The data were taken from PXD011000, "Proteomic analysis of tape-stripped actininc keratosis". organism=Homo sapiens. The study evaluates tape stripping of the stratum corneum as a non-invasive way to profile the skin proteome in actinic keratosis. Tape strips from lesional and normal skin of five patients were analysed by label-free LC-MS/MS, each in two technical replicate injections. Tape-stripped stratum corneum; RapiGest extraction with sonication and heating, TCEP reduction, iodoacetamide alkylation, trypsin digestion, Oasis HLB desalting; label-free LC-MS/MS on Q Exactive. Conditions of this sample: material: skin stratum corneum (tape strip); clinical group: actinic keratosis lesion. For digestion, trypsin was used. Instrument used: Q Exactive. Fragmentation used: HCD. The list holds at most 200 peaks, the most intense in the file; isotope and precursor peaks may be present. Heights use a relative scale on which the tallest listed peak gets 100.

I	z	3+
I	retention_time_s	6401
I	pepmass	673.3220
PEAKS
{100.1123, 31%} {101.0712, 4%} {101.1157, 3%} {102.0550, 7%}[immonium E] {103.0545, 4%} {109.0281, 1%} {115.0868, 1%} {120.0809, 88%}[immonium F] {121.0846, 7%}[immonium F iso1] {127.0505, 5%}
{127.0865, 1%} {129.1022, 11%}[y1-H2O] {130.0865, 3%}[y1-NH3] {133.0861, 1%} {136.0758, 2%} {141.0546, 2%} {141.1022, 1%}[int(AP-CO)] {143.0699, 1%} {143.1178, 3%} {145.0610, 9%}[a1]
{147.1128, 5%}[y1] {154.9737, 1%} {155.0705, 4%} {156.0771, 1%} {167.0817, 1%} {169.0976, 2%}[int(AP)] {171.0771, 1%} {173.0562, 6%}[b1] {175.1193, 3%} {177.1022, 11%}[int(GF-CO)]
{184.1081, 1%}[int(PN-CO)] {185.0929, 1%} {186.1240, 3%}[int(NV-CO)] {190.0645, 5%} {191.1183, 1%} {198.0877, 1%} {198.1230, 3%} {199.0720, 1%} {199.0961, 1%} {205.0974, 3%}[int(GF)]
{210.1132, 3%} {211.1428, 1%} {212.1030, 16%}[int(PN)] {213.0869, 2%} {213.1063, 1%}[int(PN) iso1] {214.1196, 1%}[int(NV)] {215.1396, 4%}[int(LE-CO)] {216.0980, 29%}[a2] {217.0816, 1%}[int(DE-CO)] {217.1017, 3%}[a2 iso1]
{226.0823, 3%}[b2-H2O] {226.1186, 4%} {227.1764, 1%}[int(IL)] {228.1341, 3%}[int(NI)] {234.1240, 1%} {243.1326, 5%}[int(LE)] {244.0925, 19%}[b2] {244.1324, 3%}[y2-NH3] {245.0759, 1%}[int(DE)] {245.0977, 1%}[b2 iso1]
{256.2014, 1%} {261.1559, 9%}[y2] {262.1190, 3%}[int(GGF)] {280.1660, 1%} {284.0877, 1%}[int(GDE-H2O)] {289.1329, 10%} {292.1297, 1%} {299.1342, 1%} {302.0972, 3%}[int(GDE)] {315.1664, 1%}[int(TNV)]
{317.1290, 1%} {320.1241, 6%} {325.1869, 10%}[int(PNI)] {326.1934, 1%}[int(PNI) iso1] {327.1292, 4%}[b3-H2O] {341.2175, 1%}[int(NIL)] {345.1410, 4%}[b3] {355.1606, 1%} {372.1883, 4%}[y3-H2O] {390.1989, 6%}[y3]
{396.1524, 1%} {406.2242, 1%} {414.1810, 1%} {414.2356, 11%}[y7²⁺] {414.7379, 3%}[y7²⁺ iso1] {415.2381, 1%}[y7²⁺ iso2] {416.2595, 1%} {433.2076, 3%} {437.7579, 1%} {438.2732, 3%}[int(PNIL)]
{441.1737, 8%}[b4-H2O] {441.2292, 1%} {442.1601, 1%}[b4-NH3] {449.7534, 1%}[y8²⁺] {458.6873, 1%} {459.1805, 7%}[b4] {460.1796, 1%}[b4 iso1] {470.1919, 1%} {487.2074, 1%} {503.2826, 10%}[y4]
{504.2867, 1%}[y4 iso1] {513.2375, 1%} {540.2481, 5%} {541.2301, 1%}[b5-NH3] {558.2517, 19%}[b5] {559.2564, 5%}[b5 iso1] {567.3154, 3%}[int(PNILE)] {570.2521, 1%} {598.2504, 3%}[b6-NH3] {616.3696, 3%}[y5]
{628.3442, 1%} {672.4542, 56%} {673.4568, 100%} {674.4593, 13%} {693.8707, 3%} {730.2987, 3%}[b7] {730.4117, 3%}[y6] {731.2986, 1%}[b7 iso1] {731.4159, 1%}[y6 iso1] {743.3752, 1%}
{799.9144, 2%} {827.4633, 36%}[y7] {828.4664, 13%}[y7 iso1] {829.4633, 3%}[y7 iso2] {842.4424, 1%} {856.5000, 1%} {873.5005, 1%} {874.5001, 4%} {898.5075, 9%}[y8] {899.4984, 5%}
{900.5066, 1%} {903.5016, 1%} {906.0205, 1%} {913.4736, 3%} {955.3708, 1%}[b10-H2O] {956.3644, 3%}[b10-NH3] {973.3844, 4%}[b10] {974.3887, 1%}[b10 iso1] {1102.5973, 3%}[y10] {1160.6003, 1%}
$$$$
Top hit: [Carbamidomethyl]-DATNVGDEGGFAPNILENK [moderate, 80%]; else D[Carbamidomethyl]ATNVGDEGGFAPNILENK [very low, 5%]
Organism: Homo sapiens; Precursor neutral mass: 2016.944 Da